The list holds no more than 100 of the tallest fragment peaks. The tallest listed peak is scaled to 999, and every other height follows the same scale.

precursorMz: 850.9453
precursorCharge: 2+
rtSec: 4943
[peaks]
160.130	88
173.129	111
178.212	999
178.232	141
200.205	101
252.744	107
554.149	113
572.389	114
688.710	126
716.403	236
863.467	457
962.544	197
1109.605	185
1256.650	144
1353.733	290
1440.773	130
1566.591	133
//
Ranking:
1. YPSPFFVFGEK(+114.04)IR (confidence 0.99)
Formula: C83H117N19O20
Calculated mass: 1699.8722 Da
Observed mass: 1699.876 Da
Ion assignments: 716.403 [y5], 863.467 [y6], 962.544 [y7], 1109.605 [y8], 1353.733 [y10], 1440.773 [y11]

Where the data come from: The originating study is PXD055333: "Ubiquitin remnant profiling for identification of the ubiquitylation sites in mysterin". Organism: Homo sapiens. Sample details: strain: HEK293T; material: cells; genotype: mysterin RING finger and RZ finger mutant (H4014N/H4509A) overexpression; extract: K-ε-GG ubiquitin remnant peptide enrichment. Proteolysis: trypsin. Spectra were recorded on Orbitrap Fusion Lumos using HCD fragmentation.